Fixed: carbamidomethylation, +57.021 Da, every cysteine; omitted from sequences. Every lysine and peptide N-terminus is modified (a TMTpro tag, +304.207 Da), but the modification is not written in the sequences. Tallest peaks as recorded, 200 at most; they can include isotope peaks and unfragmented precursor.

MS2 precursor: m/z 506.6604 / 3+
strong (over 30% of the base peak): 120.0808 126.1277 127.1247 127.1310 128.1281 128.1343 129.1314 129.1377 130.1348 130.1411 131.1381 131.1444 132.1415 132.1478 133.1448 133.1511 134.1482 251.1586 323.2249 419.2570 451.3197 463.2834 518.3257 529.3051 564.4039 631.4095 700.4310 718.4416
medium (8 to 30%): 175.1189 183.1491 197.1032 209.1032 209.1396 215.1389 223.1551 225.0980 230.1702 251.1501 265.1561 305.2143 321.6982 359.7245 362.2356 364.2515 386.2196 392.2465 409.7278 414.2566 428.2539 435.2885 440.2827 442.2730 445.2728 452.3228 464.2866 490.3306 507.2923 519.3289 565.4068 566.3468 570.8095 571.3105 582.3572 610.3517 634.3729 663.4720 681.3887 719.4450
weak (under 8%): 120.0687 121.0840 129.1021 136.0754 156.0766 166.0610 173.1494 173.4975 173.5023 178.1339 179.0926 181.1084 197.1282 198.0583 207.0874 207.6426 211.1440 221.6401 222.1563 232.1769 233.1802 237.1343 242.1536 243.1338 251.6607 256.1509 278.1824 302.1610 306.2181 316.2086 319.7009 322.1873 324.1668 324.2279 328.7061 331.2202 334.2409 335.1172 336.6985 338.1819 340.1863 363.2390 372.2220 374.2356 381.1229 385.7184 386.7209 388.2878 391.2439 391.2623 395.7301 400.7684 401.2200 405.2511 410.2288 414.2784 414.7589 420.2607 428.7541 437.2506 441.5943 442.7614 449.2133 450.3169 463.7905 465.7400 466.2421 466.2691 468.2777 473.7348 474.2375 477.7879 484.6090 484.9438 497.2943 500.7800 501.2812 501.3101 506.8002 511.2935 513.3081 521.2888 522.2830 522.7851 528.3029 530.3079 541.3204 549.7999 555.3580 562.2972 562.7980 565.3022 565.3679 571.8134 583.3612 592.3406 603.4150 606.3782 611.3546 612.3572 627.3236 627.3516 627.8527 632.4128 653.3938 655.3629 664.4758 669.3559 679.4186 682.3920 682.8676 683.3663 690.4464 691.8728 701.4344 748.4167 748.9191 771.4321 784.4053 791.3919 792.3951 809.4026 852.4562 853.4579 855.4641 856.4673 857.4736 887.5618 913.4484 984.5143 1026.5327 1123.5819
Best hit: NVLSHVIK [secure]
Modified residues: only the fixed ones
Monoisotopic mass: 1516.9586 Da
Precursor mass error: +0.5 ppm
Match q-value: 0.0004
Organism: Rattus norvegicus
Neutral mass: 1516.959 Da
Matched peaks:
* 126.13 = tag reporter
* 127.12 = tag reporter
* 127.13 = tag reporter
* 128.13 = tag reporter
* 128.13 = tag reporter
* 129.13 = tag reporter
* 129.14 = tag reporter
* 130.13 = tag reporter
* 130.14 = tag reporter
* 131.14 = tag reporter
* 131.14 = tag reporter
* 132.14 = tag reporter
* 132.15 = tag reporter
* 133.14 = tag reporter
* 133.15 = tag reporter
* 134.15 = tag reporter
* 305.21 = whole tag
* 306.22 = whole tag isotope
* 324.17 = internal SHV
* 338.18 = internal LSH
* 391.26 = a1
* 400.77 = y4 2+
* 419.26 = b1
* 420.26 = b1 isotope
* 428.25 = b5 2+
* 428.75 = b5 2+ isotope
* 437.25 = internal VLSH
* 451.32 = y1
* 452.32 = y1 isotope
* 477.79 = b6 2+
* 490.33 = a2
* 518.33 = b2
* 519.33 = b2 isotope
* 564.40 = y2
* 565.41 = y2 isotope
* 603.42 = a3
* 631.41 = b3
* 632.41 = b3 isotope
* 663.47 = y3
* 664.48 = y3 isotope
* 690.45 = a4
* 700.43 = b4-H2O
* 701.43 = b4-H2O isotope
* 718.44 = b4
* 719.45 = b4 isotope
* 887.56 = y5

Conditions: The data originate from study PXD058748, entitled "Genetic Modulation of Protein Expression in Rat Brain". The sample analysed here came from Rattus norvegicus. Sample conditions: material: whole brain. Proteins were cut into peptides with trypsin. Precursors were fragmented using HCD; instrument: Orbitrap Fusion.